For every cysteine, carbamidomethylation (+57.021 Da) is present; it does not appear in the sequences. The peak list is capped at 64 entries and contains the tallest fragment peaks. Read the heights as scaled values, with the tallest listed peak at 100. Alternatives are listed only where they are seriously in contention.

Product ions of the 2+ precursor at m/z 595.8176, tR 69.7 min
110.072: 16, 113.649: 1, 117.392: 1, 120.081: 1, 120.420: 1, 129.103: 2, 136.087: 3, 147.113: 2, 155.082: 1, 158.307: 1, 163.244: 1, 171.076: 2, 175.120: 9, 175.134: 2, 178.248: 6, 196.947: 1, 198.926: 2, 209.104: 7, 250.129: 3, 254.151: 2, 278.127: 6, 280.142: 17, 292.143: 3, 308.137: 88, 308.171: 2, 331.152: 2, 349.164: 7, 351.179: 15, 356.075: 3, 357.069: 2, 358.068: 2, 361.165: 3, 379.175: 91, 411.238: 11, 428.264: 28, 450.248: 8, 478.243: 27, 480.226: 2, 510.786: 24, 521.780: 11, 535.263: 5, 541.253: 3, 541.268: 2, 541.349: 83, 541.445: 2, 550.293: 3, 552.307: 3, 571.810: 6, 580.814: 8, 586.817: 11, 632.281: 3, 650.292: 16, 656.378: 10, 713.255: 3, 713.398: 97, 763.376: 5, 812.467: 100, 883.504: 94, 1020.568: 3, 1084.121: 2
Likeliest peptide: (+26.02)-SGHAVGDIPGVR
Conf.: medium, 80%
Lower-ranked matches: another sequence or form [very low, 20%]
Peaks accounted for:
  110.07 imm. H
  155.08 int PG
  171.08 b2
  175.12 y1
  209.10 int HA
  254.15 int PGV
  280.14 a3
  308.14 b3
  308.17 int HAV
  351.18 a4
  361.17 b4-H2O
  379.18 b4
  411.24 y4-NH3
  428.26 y4
  450.25 a5
  478.24 b5
  510.79 y10++
  535.26 b6
  541.35 y5
  586.82 precursor-H2O++
  632.28 b7-H2O
  650.29 b7
  656.38 y6
  713.40 y7
  763.38 b8
  812.47 y8
  883.50 y9
  1020.57 y10

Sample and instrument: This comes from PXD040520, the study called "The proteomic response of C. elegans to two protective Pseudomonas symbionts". This sample is of Caenorhabditis elegans origin. Conditions of this sample: material: whole body; genotype: wild type; treatment: Pseudomonas lurida MYb11; time: 12 h post L4 (young adult); medium: peptone-free medium plates. Protein digestion was performed with trypsin. Instrument: Orbitrap Fusion Lumos, HCD.